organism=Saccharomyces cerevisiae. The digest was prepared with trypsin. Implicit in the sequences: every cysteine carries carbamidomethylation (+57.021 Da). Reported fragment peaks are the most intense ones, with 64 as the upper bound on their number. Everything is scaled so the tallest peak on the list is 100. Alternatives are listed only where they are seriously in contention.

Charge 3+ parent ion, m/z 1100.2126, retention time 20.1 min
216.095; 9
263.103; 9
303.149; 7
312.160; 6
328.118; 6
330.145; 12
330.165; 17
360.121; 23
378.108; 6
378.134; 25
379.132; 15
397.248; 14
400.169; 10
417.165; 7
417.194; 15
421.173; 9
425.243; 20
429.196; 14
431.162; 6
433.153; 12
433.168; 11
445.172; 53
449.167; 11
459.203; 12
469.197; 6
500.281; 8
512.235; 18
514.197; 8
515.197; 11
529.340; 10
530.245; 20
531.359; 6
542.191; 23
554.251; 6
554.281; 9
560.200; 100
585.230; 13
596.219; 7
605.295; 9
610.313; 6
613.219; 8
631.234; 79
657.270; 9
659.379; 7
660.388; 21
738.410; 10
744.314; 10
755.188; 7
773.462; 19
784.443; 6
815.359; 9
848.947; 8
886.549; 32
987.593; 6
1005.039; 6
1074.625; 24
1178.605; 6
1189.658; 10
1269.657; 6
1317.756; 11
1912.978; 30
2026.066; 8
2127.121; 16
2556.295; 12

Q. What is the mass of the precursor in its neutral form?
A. The neutral mass is 3297.616 Da, from (m/z − 1.00728) × 3.

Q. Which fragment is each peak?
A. 263.10 internal FD, 330.15 b3, 330.17 internal LDT, 417.19 internal DTLS, 429.20 internal AELD, 433.15 internal SEES, 445.17 b4, 449.17 internal AFDD, 529.34 y4, 542.19 b5-H2O, 560.20 b5, 613.22 b6-H2O, 631.23 b6, 659.38 y11++, 660.39 y5, 744.31 b7, 773.46 y6, 784.44 y13++, 815.36 b8, 848.95 y14++, 886.55 y7, 987.59 y8, 1074.63 y9, 1189.66 y10, 1269.66 y22-NH3++, 1317.76 y11, 1912.98 y16, 2026.07 y17, 2127.12 y18

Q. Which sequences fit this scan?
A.
#1 (pyro)-QAFDDAIAELDTLSEESYKDSTLIMQLLR, probability 99%